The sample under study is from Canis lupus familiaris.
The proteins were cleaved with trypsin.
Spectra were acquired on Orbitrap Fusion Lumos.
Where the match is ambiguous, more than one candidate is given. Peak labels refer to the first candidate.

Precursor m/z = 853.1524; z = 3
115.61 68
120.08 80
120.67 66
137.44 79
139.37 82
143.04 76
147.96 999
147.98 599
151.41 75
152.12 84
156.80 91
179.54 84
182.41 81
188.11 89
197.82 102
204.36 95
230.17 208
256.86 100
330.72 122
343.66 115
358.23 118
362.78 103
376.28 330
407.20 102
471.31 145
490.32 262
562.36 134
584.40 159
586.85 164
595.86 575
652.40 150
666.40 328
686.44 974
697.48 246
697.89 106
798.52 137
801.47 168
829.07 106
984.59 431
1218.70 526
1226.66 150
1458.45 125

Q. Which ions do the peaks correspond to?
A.
376.28: y1 +K[+229.1629]
490.32: y2 +N
686.44: y4 +PV
801.47: y5 +D
1226.66: y8 +YYV
358.23: b1 +[+229.1629]-Q
471.31: b2 +L
584.40: b3 +L
697.48: b4 +L
798.52: b5 +T
984.59: b7 +EG
1218.70: b9 +PH
666.40: b10++ +L
230.17: tag ion

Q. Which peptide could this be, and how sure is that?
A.
- [+229.1629]-QLLLTEGPHLYYVDPVNK[+229.1629] (confidence 99%)

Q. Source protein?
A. 3-phosphoinositide-dependent protein kinase 1 (PDPK1, A0A8C0T5H3), residues 602 to 619; it is shared, with other genes numbering 1.